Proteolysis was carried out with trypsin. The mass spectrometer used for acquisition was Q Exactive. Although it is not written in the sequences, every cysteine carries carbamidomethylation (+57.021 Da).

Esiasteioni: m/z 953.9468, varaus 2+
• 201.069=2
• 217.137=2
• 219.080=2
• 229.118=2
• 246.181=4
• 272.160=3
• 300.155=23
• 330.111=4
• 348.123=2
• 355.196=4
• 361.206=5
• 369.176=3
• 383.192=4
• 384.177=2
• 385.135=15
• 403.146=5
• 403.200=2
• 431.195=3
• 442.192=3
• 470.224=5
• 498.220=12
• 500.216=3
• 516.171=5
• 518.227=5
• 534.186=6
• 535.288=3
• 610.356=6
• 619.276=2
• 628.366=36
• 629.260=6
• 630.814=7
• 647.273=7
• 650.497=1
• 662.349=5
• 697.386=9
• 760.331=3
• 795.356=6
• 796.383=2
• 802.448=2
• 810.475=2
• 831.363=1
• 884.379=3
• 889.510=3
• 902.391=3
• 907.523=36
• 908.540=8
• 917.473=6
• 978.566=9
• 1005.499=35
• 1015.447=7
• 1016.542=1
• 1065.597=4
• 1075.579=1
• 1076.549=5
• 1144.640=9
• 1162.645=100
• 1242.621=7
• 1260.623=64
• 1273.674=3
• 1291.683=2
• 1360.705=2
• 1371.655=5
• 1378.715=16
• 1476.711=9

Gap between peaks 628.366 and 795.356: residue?
A gap of 166.990 fits serine (S) with phosphorylation, residue mass 166.998.

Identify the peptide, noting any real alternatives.
ADIMSEPSAPIS(+79.97)PGLDVK
Confidence: 0.99

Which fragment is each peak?
m/z 201.07: internal MS-H2O
m/z 219.08: internal MS
m/z 229.12: internal DI
m/z 246.18: y2
m/z 272.16: a3
m/z 300.16: b3
m/z 330.11: internal MSE-H2O
m/z 348.12: internal MSE
m/z 361.21: y3
m/z 383.19: internal PGLD
m/z 403.20: a4
m/z 431.20: b4
m/z 500.22: b5-H2O
m/z 518.23: b5
m/z 610.36: y6-H2O
m/z 619.28: a6
m/z 628.37: y6
m/z 629.26: b6-H2O
m/z 630.81: y12++
m/z 647.27: b6
m/z 697.39: y7-H3PO4
m/z 795.36: y7
m/z 810.48: y8-H3PO4
m/z 884.38: b9-H2O
m/z 902.39: b9
m/z 907.52: y9-H3PO4
m/z 978.57: y10-H3PO4
m/z 1005.50: y9
m/z 1065.60: y11-H3PO4
m/z 1162.65: y12-H3PO4
m/z 1242.62: y12-H2O
m/z 1260.62: y12
m/z 1291.68: y13-H3PO4
m/z 1371.66: y13-H2O
m/z 1378.72: y14-H3PO4